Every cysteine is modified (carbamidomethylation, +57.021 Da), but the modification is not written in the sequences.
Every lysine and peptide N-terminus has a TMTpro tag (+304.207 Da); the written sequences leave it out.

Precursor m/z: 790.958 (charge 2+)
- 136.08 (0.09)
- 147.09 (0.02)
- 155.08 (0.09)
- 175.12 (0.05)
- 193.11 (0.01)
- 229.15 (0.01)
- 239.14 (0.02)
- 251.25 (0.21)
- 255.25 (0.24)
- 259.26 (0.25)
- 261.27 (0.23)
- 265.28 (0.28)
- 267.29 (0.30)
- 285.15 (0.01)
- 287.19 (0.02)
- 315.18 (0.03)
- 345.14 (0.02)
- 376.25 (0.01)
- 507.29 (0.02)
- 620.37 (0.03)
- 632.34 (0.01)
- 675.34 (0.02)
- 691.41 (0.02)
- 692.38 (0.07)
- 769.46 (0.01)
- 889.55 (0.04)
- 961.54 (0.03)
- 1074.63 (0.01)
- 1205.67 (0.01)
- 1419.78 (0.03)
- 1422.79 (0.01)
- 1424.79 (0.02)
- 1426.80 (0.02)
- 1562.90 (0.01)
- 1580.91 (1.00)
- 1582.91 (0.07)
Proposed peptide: AMIAVVPGYISR
ID confidence: 0.90
Mods: only the fixed ones | Intensity explained: 42% | Bonds covered: 6 of 11 | Cleavage: one end was not made by the enzyme | Residues the ladder does not order: P7-S11
Peaks accounted for:
175.12,y1
692.38,y6
961.54,y9
1074.63,y10
1205.67,y11
376.25,b1
507.29,b2
620.37,b3
691.41,b4
889.55,b6
675.34,y6-NH3
1580.91,prec
136.08,imm. Y

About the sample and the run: The sample comes from Cricetulus griseus. Conditions of this sample: run type: fraction series; strain: CHO-K1 GS; material: cells; extract: tryptic peptides, high pH reversed-phase fraction; fraction: fraction 4. Digested with trypsin. Acquisition instrument: timsTOF Pro.